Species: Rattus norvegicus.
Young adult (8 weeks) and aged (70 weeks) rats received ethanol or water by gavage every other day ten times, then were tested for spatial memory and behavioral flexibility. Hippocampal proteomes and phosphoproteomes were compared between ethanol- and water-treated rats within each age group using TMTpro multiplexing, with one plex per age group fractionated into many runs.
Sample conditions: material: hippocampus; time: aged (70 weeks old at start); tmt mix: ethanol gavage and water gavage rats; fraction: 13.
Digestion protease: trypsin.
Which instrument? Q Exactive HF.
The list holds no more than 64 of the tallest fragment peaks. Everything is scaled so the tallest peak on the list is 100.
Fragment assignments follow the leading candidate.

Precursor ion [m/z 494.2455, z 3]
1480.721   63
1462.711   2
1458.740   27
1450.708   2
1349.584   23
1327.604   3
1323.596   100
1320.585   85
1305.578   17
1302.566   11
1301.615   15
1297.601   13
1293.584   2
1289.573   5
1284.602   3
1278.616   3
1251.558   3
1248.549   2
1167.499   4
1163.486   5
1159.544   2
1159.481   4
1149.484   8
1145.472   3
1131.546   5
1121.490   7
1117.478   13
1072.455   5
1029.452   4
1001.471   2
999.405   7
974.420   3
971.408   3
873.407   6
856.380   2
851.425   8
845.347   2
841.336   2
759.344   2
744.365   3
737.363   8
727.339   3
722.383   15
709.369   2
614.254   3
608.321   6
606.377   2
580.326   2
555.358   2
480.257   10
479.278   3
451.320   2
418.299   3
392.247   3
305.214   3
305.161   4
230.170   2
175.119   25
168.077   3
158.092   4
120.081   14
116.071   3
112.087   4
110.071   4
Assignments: {"175.119": "y1", "480.257": "y4", "744.365": "y6", "873.407": "y7", "392.247": "b1", "479.278": "b2", "608.321": "b3", "737.363": "b4", "1001.471": "b6", "1159.544": "b8", "158.092": "y1-17", "305.161": "y2-17", "614.254": "y5-17", "727.339": "y6-17", "856.380": "y7-17", "1072.455": "y9-17", "580.326": "a3", "709.369": "a4", "1131.546": "a8", "1480.721": "precursor", "112.087": "imm R-17", "120.081": "imm F", "305.214": "cleaved tag"}
Peptide candidates:
  [TMTpro]-SSEEIESAFR with a sodium ion in place of a proton (+21.982 Da) (unlocalised) - probable
Neutral mass: 1479.715 Da